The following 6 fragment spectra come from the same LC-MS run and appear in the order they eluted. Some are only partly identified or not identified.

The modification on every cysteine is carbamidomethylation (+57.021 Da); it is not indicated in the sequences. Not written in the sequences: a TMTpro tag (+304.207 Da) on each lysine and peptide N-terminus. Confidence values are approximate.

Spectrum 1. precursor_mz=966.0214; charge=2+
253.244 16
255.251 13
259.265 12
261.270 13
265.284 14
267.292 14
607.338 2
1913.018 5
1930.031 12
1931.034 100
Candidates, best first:
1. TSNPENTVFDAK, 0.60
Annotated peaks: b3 at 607.338; parent at 1931.034

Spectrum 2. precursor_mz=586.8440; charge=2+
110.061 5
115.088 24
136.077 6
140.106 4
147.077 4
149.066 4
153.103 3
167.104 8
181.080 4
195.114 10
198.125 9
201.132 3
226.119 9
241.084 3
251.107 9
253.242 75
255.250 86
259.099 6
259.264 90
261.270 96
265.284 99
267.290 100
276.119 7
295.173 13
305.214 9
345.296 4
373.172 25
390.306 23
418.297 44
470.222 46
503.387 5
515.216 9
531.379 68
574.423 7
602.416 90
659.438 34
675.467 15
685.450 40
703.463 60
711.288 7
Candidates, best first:
1. ILATPPQE, 0.99
Annotated peaks: y2 at 276.119; cleaved tag at 305.214; y3 at 373.172; a1 at 390.306; b1 at 418.297; y4 at 470.222; a2 at 503.387; b2 at 531.379; a3 at 574.423; b3 at 602.416; a4 at 675.467; b4-H2O at 685.450; b4 at 703.463

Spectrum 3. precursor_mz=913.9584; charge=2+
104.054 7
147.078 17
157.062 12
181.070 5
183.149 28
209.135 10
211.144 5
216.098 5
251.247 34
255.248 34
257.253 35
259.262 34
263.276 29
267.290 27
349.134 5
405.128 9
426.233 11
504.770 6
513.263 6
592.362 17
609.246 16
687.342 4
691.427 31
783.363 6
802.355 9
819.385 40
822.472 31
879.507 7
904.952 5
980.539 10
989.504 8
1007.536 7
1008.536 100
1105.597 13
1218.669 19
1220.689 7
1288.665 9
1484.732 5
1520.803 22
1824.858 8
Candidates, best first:
1. SSIVMGEPISQSSSN, 0.99
Annotated peaks: imm(M) at 104.054; internal PI-CO at 183.149; internal PI at 211.144; internal SQ at 216.098; internal PISQ at 426.233; internal PISQS at 513.263; b3 at 592.362; y6 at 609.246; b4 at 691.427; y8-NH3 at 802.355; y8 at 819.385; b5 at 822.472; b6 at 879.507; parent-H2O 2+ at 904.952; a7 at 980.539; b7 at 1008.536; b8 at 1105.597; b9 at 1218.669; b12 at 1520.803

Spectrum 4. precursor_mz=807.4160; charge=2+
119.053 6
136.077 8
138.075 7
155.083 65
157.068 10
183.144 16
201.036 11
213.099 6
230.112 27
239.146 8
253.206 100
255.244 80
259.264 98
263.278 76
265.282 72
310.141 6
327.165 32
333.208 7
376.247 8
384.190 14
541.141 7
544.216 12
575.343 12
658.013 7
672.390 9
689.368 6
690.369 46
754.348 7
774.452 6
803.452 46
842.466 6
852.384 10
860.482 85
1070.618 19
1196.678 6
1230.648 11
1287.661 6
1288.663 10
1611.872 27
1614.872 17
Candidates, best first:
1. NGVDLGPICGPPN, 0.99
Annotated peaks: y2 at 230.112; y3-NH3 at 310.141; y3 at 327.165; y4 at 384.190; y5 at 544.216; b3 at 575.343; b4 at 690.369; y7 at 754.348; b5 at 803.452; b6-H2O at 842.466; b6 at 860.482; b8 at 1070.618; b9 at 1230.648; b10 at 1287.661

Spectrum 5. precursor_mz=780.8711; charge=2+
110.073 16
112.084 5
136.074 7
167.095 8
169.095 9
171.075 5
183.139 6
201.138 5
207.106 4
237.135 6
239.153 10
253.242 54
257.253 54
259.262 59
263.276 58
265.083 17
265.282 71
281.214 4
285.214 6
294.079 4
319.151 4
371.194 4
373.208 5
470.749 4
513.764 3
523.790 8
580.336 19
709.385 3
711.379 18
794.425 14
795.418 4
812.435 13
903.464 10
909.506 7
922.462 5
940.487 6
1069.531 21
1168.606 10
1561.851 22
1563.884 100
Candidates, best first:
1. FQMTQEVVCD, 0.99
Annotated peaks: y2 at 294.079; b2 at 580.336; b3 at 711.379; b4-H2O at 794.425; b4-NH3 at 795.418; b4 at 812.435; b5-H2O at 922.462; b5 at 940.487; b6 at 1069.531; b7 at 1168.606

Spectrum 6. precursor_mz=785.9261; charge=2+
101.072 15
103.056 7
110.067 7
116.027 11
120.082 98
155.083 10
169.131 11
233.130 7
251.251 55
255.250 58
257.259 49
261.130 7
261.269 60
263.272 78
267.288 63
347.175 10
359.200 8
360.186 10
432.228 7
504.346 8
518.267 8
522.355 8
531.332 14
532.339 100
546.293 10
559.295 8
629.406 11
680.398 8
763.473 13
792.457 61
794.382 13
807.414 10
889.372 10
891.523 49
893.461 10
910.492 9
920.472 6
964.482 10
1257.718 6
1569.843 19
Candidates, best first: unassigned

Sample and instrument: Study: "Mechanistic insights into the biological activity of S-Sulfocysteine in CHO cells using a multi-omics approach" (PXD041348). Origin (species): Cricetulus griseus. The sample: run type: fraction series; strain: CHO-K1 GS; material: cells; extract: tryptic peptides, high pH reversed-phase fraction; fraction: fraction 2. Enzymatic digestion was performed using trypsin. Instrument for these spectra: timsTOF Pro.